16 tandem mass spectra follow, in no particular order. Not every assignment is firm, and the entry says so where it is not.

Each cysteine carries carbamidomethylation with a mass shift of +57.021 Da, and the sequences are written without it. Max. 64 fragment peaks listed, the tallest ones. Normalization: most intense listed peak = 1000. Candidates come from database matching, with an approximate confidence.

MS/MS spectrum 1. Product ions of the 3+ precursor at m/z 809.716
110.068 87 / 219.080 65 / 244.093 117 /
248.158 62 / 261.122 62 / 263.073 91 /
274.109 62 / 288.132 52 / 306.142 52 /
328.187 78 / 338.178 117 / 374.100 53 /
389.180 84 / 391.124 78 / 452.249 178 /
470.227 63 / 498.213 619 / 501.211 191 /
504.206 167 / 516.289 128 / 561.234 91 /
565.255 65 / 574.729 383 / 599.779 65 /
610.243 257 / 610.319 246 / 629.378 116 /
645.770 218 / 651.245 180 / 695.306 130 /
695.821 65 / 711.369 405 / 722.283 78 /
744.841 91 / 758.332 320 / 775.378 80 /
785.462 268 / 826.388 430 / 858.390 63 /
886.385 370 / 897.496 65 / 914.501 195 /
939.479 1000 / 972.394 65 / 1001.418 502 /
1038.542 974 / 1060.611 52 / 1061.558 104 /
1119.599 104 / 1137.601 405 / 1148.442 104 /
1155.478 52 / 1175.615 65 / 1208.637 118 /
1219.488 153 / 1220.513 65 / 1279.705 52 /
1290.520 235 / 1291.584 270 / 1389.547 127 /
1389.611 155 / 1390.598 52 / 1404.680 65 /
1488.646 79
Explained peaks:
ion	m/z
y2	248.158
y4	452.249
y6	610.319
y7	711.369
y8	826.388
y9	939.479
y10	1038.542
y11	1137.601
y12	1208.637
y13	1279.705
b3	338.178
b4	498.213
b6	758.332
b7	886.385
b8	1001.418
b8 2+	501.211
b9	1148.442
b9 2+	574.729
b10	1219.488
b10 2+	610.243
b11	1290.520
b11 2+	645.770
b12	1389.611
b12 2+	695.306
b13	1488.646
b13 2+	744.841
y11-H2O	1119.599
a7	858.390
int M[Oxidation]A	219.080
int QD	244.093
int PY	261.122
int TGF-H2O	288.132
int TGF	306.142
int VID	328.187
int PYQ	389.180
int PYQD	504.206
int PYQDM[Oxidation]	651.245
int PYQDM[Oxidation]A	722.283
Peptide: HSLCPYQDM[Oxidation]AAVVIDTGTGFTK, near certain, 99%

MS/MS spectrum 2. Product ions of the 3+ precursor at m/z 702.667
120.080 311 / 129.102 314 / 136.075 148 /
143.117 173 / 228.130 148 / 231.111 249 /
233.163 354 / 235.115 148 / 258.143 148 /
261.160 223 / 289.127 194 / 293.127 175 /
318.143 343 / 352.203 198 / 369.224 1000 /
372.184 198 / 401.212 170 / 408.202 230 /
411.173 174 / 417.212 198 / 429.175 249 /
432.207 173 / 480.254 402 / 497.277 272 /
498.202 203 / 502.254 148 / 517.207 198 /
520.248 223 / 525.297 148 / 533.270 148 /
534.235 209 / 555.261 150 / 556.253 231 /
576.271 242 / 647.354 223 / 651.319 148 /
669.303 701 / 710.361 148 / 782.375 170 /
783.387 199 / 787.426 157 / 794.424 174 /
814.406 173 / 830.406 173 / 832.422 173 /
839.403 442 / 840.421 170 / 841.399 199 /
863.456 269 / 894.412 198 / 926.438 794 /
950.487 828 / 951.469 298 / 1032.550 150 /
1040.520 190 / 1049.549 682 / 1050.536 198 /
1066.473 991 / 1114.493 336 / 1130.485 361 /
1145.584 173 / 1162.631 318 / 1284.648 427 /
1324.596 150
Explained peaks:
ion	m/z
y4	480.254
y6	710.361
y7	841.399
y10	1114.493
b3	318.143
b4	417.212
b6	651.319
y1-H2O	129.102
y12-NH3	1324.596
a2	143.117
imm Y	136.075
Peptide: GLM[Oxidation]VYANQVASDMMVSVM[Oxidation]K, very likely, 90%

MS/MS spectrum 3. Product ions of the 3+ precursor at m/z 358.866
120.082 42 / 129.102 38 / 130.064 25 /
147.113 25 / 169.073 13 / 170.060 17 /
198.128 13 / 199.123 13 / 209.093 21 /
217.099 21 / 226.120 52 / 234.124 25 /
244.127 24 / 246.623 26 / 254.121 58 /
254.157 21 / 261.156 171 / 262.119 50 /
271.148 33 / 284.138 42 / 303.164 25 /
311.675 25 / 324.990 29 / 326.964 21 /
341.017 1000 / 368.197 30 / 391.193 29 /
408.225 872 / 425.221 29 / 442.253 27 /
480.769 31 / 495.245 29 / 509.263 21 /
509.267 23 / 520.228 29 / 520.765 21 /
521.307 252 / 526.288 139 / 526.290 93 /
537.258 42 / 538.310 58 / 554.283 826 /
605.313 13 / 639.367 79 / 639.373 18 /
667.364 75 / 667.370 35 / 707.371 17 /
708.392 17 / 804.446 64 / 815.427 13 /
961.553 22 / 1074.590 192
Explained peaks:
ion	m/z
y1	147.113
y2	261.156
y3	408.225
y4	521.307
y6	804.446
y7 2+	480.769
b2	271.148
b3	368.197
b4	554.283
b5	667.370
y1-H2O	129.102
y2-NH3	244.127
y3-NH3	391.193
b2-NH3	254.121
b4-NH3	537.258
a4	526.288
a5	639.373
precursor	1074.590
int FN-CO	234.124
int FN	262.119
int PW	284.138
imm F	120.082
Peptide: NRPWIFNK, near certain, 99%

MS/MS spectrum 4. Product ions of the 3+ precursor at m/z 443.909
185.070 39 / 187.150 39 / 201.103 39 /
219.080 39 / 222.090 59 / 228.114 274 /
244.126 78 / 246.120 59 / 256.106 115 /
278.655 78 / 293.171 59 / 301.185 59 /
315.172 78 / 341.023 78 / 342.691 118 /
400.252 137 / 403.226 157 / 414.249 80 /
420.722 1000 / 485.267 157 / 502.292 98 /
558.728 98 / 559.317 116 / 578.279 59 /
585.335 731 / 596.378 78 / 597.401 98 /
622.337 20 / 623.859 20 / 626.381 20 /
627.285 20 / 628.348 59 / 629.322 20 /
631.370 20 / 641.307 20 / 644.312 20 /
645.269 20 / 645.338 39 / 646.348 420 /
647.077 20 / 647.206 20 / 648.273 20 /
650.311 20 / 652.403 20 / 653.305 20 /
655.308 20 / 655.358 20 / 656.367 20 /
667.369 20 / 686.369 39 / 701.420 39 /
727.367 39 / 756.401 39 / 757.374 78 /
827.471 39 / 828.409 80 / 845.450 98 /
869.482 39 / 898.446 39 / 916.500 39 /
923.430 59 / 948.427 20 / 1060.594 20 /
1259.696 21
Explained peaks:
ion	m/z
y3	403.226
y4	502.292
y5	559.317
y6	646.348
y8	845.450
y9	916.500
b3	244.126
b4	315.172
b6	485.267
b10	828.409
y6-H2O	628.348
y6-NH3	629.322
y7-H2O	756.401
y7-NH3	757.374
Peptide: TAAAVAAQSGVLDR, near certain, 99%

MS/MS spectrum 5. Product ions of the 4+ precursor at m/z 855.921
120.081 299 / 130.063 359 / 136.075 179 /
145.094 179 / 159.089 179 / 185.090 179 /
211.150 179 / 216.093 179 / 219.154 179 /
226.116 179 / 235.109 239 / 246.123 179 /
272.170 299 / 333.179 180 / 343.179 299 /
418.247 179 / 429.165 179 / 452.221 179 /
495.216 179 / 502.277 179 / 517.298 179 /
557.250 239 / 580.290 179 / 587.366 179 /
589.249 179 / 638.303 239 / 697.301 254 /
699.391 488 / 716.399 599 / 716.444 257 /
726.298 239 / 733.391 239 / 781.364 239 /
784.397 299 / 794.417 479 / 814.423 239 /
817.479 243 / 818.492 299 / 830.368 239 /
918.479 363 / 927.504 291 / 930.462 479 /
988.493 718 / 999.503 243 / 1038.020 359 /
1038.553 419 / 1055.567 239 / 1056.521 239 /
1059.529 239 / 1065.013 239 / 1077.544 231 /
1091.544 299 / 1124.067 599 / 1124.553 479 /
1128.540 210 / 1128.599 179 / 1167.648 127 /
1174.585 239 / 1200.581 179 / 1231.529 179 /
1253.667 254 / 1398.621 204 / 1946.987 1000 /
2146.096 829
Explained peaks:
ion	m/z
y13 2+	794.417
y16 2+	930.462
y17	1946.987
y18 2+	1038.020
y19	2146.096
y20 2+	1124.067
b9	988.493
b10	1174.585
b11 2+	638.303
b14 2+	781.364
y6-NH3	699.391
y7-NH3	814.423
y8-NH3	927.504
y9-NH3	1055.567
y10-H2O	1167.648
y19-NH3 2+	1065.013
imm F	120.081
Peptide: LDNQGKFNAWTAQSNSASEWLQIDLGSQRR, toss-up, 60% or something else, toss-up, 40%

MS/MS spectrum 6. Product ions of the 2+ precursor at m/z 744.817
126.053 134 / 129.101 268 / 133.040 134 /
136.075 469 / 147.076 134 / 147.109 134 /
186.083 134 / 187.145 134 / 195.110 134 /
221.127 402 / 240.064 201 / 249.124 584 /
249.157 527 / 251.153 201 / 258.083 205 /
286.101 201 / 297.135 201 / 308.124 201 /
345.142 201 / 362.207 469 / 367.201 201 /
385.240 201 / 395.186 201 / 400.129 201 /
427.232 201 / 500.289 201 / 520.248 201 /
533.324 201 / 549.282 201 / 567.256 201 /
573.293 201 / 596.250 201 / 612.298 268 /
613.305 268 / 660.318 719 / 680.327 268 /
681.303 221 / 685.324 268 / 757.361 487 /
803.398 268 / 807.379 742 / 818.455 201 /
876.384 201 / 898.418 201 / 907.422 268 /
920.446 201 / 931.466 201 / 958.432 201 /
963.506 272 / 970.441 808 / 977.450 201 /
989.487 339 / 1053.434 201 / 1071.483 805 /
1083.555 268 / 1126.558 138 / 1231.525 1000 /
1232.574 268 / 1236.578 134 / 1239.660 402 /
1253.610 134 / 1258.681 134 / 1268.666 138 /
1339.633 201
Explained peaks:
ion	m/z
y4	500.289
y5	660.318
y6	807.379
y7	970.441
y8	1071.483
y9	1231.525
y6-H2O 2+	395.186
b3-H2O	400.129
imm Y	136.075
Peptide: EQCTYFCDLPR, near certain, 99%

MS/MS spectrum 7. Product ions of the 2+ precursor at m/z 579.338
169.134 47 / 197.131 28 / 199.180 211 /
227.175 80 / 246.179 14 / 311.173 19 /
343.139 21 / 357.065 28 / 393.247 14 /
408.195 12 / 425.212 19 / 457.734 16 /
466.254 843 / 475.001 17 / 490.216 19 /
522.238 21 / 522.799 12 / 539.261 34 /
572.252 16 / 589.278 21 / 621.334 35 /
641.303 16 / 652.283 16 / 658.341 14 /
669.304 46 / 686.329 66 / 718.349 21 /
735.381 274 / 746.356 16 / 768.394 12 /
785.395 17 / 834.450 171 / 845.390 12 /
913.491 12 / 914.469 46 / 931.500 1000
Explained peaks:
ion	m/z
y2	246.179
y3	393.247
y5	621.334
y5 2+	311.173
y6	735.381
y7	834.450
y8	931.500
y8 2+	466.254
y9 2+	522.799
b2	227.175
y6-NH3	718.349
y8-NH3	914.469
y8-NH3 2+	457.734
a2	199.180
int NNN	343.139
int PVNN	425.212
int PVNNN	539.261
int PVNNNF	686.329
Peptide: IIPVNNNFVK, near certain, 99%

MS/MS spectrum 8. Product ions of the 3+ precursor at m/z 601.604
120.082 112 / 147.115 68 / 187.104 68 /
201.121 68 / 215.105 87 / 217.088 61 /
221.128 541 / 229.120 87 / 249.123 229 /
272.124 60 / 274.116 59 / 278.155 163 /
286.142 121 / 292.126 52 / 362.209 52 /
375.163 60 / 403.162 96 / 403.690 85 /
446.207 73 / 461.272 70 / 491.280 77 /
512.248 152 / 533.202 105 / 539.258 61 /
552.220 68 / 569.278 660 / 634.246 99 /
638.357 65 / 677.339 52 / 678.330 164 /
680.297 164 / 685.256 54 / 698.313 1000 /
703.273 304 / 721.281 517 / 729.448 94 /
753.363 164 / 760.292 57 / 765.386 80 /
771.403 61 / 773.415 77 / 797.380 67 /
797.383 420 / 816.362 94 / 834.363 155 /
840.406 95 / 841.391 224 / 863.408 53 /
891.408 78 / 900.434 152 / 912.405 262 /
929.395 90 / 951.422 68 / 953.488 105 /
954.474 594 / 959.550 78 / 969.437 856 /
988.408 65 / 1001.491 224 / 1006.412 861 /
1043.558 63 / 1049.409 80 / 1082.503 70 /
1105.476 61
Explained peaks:
ion	m/z
y1	147.115
y2	278.155
y4	512.248
y5	569.278
y6	698.313
y7	797.383
y8	912.405
y9	969.437
y10	1082.503
b4	533.202
b5	634.246
b6	721.281
b7	834.363
b9	1006.412
b10	1105.476
y6-H2O	680.297
y9-H2O	951.422
b6-H2O	703.273
b7-H2O	816.362
b9-H2O	988.408
int SL	201.121
int GDV	272.124
int GSF-H2O	274.116
int GSF	292.126
imm F	120.082
Peptide: CDKETSLGDVEGSFMK, near certain, 99%

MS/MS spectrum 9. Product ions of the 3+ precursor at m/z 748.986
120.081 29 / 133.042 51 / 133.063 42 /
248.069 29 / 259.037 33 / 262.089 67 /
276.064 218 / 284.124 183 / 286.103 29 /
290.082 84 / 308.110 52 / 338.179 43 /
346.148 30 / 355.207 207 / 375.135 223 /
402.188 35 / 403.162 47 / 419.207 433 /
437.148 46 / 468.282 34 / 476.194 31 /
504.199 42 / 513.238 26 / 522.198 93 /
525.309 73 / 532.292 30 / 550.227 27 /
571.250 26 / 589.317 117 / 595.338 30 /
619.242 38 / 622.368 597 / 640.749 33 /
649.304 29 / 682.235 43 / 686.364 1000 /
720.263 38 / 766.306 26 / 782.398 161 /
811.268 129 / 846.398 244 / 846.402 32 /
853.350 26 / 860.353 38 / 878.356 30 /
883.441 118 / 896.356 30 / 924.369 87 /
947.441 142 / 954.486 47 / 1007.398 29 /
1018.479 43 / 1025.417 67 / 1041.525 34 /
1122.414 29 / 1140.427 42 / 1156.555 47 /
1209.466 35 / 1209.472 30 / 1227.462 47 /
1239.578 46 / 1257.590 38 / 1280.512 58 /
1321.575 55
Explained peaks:
ion	m/z
y3	419.207
y4	532.292
y5	589.317
y6	686.364
y7	846.398
y8	947.441
y9	1018.479
y12	1321.575
b2	276.064
b3	375.135
b4	522.198
b5	682.235
b6	811.268
b7	924.369
b8	1025.417
b9	1140.427
b10	1227.462
y3-CH4SO	355.207
y3-NH3	402.188
y5-CH4SO	525.309
y6-CH4SO	622.368
y7-CH4SO	782.398
y8-CH4SO	883.441
y9-CH4SO	954.486
y12-CH4SO	1257.590
b4-H2O	504.199
b8-H2O	1007.398
b9-H2O	1122.414
b10-H2O	1209.466
b11-H2O	1280.512
a2	248.069
a7	896.356
int CE	290.082
int CEL	403.162
int FCE	437.148
imm F	120.081
imm C(cam)	133.042
Peptide: DCVFCELTDSATCPGIPM[Oxidation]R, near certain, 99%

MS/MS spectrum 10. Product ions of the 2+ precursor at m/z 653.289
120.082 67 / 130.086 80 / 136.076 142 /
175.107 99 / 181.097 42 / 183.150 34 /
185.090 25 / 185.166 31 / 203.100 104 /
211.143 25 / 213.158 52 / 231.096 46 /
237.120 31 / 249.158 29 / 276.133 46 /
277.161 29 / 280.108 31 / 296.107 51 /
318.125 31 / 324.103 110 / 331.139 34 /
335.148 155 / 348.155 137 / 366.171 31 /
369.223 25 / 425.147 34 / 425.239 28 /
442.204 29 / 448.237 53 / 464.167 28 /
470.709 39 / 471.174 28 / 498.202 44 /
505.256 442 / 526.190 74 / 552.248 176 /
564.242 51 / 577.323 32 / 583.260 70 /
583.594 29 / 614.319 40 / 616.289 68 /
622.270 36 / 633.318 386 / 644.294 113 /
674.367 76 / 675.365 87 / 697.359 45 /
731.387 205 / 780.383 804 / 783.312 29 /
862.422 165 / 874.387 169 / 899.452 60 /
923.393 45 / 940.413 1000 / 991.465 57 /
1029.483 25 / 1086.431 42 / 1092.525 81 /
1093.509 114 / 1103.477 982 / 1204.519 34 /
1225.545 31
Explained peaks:
ion	m/z
y2	335.148
y3	448.237
y4	505.256
y5	633.318
y6	780.383
y7	940.413
y7 2+	470.709
y8	1103.477
y8 2+	552.248
y9	1204.519
b2	203.100
b3	366.171
b4	526.190
y2-NH3	318.125
y5-NH3	616.289
y7-NH3	923.393
y8-NH3	1086.431
b2-H2O	185.090
b3-H2O	348.155
b6-H2O	783.312
a2	175.107
a4	498.202
precursor-H2O 2+	644.294
int FQ	276.133
int YC-CO	296.107
int YC	324.103
int TYC	425.147
imm F	120.082
imm Y	136.076
Peptide: TTYCFQGICR, near certain, 99%

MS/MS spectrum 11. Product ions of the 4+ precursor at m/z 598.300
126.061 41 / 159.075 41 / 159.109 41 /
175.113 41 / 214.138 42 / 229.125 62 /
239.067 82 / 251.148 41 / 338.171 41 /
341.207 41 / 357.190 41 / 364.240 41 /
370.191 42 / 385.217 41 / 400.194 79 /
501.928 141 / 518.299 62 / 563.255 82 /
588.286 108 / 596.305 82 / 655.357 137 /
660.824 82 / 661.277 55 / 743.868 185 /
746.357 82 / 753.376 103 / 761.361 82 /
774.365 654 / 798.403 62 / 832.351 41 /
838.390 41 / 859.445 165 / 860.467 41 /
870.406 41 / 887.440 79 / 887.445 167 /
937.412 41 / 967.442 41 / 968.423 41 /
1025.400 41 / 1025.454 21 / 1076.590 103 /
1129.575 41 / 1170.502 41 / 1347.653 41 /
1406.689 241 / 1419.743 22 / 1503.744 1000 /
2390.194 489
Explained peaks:
ion	m/z
y4	518.299
y5	655.357
y8	1076.590
y9 2+	596.305
y11	1406.689
y12	1503.744
y12 3+	501.928
b4	400.194
b5	563.255
b7	774.365
b8	887.440
y12-NH3 2+	743.868
y19-NH3 2+	1129.575
b8-NH3	870.406
a2	159.075
a7	746.357
a8	859.445
precursor	2390.194
Peptide: DAGRYPNLPSQDQHRHETLR, very likely, 90%

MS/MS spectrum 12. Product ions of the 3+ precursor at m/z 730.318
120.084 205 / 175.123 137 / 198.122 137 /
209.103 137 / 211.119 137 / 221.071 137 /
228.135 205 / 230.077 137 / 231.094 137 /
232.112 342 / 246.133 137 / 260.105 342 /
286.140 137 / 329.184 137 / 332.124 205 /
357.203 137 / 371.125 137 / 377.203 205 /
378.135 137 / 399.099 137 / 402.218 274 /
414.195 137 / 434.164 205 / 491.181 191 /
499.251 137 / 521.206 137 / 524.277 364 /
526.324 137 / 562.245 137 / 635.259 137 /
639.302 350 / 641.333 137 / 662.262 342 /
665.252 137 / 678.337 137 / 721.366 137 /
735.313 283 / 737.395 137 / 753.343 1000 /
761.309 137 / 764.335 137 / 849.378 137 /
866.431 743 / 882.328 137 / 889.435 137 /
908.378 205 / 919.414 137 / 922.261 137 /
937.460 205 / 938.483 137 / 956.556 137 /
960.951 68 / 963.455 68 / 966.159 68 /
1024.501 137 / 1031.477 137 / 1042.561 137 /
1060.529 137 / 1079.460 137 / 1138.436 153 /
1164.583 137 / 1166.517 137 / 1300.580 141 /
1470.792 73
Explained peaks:
ion	m/z
y4	524.277
y5	639.302
y6	753.343
y7	866.431
y8	937.460
y10	1166.517
b2	260.105
b7	761.309
b8	908.378
b10	1138.436
a2	232.112
int DNAL	414.195
int GNFD	434.164
imm F	120.084
Peptide: VCGLCGNFDDNALNDFTTR, near certain, 99%

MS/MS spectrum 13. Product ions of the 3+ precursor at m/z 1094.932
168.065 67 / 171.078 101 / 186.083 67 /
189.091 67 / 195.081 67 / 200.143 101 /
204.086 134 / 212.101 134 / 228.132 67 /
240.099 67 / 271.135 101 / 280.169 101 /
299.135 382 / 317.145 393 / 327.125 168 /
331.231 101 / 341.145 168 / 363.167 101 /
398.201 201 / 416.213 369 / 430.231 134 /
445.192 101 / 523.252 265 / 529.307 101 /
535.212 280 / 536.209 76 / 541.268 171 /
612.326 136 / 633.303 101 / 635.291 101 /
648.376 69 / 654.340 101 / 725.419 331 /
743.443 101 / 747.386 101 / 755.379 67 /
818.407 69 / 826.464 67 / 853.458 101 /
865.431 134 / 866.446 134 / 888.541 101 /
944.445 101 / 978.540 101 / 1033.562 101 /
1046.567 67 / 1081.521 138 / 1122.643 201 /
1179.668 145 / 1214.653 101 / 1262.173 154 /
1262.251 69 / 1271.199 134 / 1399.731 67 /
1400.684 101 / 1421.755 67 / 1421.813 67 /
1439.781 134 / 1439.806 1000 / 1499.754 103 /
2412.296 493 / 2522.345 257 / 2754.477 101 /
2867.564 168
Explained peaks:
ion	m/z
y8	888.541
y10	1122.643
y11	1179.668
y13	1439.781
y22	2412.296
y25	2754.477
y26	2867.564
b3	317.145
b4	416.213
b5	529.307
b7	743.443
y13-H2O	1421.755
y23-H2O	2522.345
y23-NH3 2+	1262.173
b2-H2O	171.078
b3-H2O	299.135
b4-H2O	398.201
b6-H2O	612.326
b7-H2O	725.419
int PN	212.101
int PNE	341.145
Peptide: STQVITIQPNETVLTAFPYGPHTSLLDVLK, very likely, 90%

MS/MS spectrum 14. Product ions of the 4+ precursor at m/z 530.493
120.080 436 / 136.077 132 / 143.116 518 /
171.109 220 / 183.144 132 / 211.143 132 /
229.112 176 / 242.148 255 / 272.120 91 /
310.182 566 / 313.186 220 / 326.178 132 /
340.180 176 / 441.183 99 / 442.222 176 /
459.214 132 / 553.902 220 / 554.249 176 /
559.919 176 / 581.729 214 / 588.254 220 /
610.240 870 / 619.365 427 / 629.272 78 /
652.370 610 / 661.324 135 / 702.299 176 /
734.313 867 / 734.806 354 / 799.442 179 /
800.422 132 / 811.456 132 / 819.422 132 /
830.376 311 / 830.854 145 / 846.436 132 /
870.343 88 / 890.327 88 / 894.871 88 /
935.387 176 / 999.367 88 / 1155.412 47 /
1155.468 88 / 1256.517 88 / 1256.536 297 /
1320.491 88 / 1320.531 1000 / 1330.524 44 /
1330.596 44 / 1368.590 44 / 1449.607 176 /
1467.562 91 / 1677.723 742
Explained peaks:
ion	m/z
y3	459.214
y4	588.254
y8 2+	581.729
y9 2+	610.240
y10	1320.531
y11	1467.562
y13	1677.723
y13 3+	559.919
b3	242.148
b4	313.186
b5	442.222
b7	652.370
b8	799.442
y7-CH4SO	935.387
y9-CH4SO	1155.468
y10-CH4SO	1256.517
y11-H2O	1449.607
y13-H2O 2+	830.376
y13-NH3 2+	830.854
y14-H2O 2+	894.871
a2	143.116
int PL	211.143
imm F	120.080
imm Y	136.077
Peptide: GIAAEPLFTGYCNHEHRM[Oxidation], near certain, 98%

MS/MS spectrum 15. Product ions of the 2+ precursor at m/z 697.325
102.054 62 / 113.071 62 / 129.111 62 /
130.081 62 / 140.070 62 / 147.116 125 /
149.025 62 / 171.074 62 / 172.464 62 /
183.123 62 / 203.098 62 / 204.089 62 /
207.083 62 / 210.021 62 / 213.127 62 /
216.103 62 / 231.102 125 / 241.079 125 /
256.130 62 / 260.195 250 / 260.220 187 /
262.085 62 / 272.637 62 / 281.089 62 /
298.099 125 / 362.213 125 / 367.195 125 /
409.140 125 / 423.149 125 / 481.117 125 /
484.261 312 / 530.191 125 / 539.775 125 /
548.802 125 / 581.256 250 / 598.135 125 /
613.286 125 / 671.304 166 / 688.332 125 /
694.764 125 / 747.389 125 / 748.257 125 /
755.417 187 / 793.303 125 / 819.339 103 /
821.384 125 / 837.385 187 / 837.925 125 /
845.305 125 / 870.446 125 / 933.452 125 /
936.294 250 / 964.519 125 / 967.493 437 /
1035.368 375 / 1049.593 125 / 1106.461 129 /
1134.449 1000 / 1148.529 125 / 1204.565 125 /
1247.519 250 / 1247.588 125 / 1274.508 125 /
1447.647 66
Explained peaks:
ion	m/z
y2	260.195
y6	755.417
y7	870.446
y8	967.493
y8 2+	484.261
y10 2+	613.286
b3	298.099
b8	936.294
b9	1035.368
b10	1134.449
b11	1247.519
y9-H2O 2+	539.775
b4-H2O	409.140
precursor-H2O 2+	688.332
imm E	102.054
Peptide: [Gln->pyro-Glu]-QGEEPDHCVVIK, near certain, 99%

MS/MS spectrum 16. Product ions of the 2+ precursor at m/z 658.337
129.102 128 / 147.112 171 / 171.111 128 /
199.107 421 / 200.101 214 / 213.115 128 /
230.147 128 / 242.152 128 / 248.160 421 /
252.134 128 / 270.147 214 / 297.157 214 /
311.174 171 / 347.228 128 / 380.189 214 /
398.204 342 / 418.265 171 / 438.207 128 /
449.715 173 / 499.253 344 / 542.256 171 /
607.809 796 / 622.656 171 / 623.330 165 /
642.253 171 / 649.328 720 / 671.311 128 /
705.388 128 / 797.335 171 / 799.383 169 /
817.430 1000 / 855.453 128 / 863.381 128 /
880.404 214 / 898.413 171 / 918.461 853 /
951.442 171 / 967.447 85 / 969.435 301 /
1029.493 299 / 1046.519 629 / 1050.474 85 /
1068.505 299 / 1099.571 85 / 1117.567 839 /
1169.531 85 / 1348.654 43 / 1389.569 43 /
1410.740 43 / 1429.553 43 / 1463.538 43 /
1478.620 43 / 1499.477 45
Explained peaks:
ion	m/z
y1	147.112
y2	248.160
y3	347.228
y4	418.265
y8	817.430
y9	918.461
y10	1046.519
y11	1117.567
y12 2+	607.809
b2	199.107
b3	270.147
b4	398.204
b5	499.253
b9	898.413
b10	969.435
b11	1068.505
y1-H2O	129.102
y2-H2O	230.147
y10-NH3	1029.493
y11-H2O	1099.571
b3-H2O	252.134
b4-H2O	380.189
b6-NH3	642.253
b9-H2O	880.404
b10-H2O	951.442
a2	171.111
a3	242.152
precursor-H2O 2+	649.328
int AQ	200.101
int PAQ	297.157
Peptide: TPAQTCPAAAVTK, near certain, 99%

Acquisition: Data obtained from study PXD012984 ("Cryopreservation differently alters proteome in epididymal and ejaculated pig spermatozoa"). The specimen is from Sus scrofa domesticus. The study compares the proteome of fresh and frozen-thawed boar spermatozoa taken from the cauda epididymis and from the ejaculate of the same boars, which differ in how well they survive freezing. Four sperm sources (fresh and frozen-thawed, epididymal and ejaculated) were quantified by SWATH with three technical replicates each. Sample conditions: material: spermatozoa. Cleavage enzyme: trypsin. MS used: TripleTOF 5600.